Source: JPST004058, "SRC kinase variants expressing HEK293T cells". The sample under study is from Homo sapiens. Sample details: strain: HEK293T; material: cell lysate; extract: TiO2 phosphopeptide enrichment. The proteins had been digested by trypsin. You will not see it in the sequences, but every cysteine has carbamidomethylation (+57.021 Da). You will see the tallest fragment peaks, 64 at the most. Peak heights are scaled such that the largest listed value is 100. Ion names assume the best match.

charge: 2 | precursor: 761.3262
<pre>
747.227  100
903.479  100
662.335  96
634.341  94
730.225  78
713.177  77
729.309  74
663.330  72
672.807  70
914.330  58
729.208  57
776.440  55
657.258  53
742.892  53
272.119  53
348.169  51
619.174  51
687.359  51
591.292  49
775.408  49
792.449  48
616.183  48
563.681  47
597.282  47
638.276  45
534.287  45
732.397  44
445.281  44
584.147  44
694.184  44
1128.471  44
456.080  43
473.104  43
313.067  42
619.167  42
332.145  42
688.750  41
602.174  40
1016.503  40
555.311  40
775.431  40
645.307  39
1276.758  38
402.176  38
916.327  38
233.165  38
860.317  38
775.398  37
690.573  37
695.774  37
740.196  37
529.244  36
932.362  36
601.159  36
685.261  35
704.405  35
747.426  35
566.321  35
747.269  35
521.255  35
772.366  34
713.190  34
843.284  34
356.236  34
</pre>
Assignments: [(233.165, "a2"), (402.176, "MAQA internal"), (473.104, "y3-NH3"), (591.292, "b5"), (601.159, "y4-H2O"), (619.174, "y4"), (645.307, "b6-NH3"), (662.335, "b6"), (747.227, "y5"), (775.408, "b7"), (843.284, "y6-NH3"), (860.317, "y6"), (903.479, "b8"), (914.330, "y7-NH3")]
Sequences that fit:
* LFMAQALQEY[Phospho]NN | probable
Modified residues: phosphorylation on Y10; Elemental formula: C64H97N16O23PS; Bonds covered: 4 of 11; Protein: Eukaryotic translation initiation factor 3 subunit H (EIF3H, O15372); Protein positions: 341-352; Taxon: Homo sapiens; Measured neutral mass: 1520.638 Da; Residues the ladder does not order: L1-Q5, E9-N12